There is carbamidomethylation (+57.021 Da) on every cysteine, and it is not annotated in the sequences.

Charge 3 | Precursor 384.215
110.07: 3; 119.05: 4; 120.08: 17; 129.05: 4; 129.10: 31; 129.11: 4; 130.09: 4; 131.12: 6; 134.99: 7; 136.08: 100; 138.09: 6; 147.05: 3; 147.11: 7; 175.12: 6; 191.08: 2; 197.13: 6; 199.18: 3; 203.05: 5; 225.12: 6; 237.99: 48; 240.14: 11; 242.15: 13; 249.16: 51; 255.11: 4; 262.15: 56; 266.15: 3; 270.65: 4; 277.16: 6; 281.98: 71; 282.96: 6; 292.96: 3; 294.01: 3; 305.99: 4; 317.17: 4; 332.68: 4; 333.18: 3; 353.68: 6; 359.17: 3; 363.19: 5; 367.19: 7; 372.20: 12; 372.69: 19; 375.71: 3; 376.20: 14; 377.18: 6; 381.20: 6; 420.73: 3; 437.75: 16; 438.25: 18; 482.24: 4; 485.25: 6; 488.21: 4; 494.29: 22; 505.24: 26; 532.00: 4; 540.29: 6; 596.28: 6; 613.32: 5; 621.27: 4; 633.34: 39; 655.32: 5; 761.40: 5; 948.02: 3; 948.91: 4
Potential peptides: {"YLLQKQDSR": "very high"}
Modifications: none
Chemical formula: C50H83N15O16
Protein: BMP/retinoic acid-inducible neural-specific protein 2 (BRINP2, Q9C0B6)
Protein positions: 516-524
Protein's organism: Homo sapiens
Neutral mass: 1149.623 Da
Order not fixed by the main ion series: none
Interpreted peaks: 175.12 (y1); 262.15 (y2); 377.18 (y3); 505.24 (y4); 633.34 (y5); 317.17 (y5++); 761.40 (y6); 381.20 (y6++); 437.75 (y7++); 494.29 (y8++); 277.16 (b2); 359.17 (y3-H2O); 488.21 (y4-NH3); 372.20 (y6-H2O++); 372.69 (y6-NH3++); 249.16 (a2); 242.15 (internal-LQ); 136.08 (immonium Y)

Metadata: The sample was sourced from Homo sapiens. Proteolysis was carried out with trypsin. MS2 fragmentation method: HCD.